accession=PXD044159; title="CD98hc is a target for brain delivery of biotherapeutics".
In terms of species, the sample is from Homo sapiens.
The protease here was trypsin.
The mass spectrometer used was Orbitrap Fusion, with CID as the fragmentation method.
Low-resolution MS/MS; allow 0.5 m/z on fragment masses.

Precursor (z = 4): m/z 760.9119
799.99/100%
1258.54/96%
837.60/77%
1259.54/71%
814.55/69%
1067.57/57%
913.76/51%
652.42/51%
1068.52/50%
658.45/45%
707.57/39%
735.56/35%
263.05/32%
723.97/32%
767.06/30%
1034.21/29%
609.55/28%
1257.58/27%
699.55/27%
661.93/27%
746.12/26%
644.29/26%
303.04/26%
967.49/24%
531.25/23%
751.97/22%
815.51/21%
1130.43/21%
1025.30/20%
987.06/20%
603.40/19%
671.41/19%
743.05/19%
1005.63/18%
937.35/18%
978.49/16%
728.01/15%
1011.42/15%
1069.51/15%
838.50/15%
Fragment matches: 303.04 (y3+ +AGR), 531.25 (y5+ +IN(+0.98)), 644.29 (y6+ +L), 1068.52 (y10+), 707.57 (y13++ +PTF), 1005.63 (y18++), 1034.21 (y19++ +G), 735.56 (y20+++ +H), 661.93 (b9++), 746.12 (b11++ +PA), 814.55 (b12++ +H), 609.55 (b14+++ +PT), 987.06 (b15++ +F), 723.97 (b17+++ +PV), 799.99 (b19+++ +EV), 937.35 (b23+++), 658.45 (b15+++ or y12++), 837.60 (b20+++ or b5+), 913.76 (b14++ or b22+++), 978.49 (b15-NH3++ or b15-H2O++), 1069.51 (y10+ M+1)
Ranked matches:
1) (+229.16)-YAFLLHGYQPAHPTFPVEVLIN(+0.98)AGR (high)
Formula: C142[13C]4H215N34[15N]O36; Bond coverage: 13 of 24; Precursor neutral mass: 3039.618 Da; Order taken from the database: Y1-L5, Y8-Q9, P10-A11, P13-T14, P16-V17, E18-V19, I21-N22, G24-R25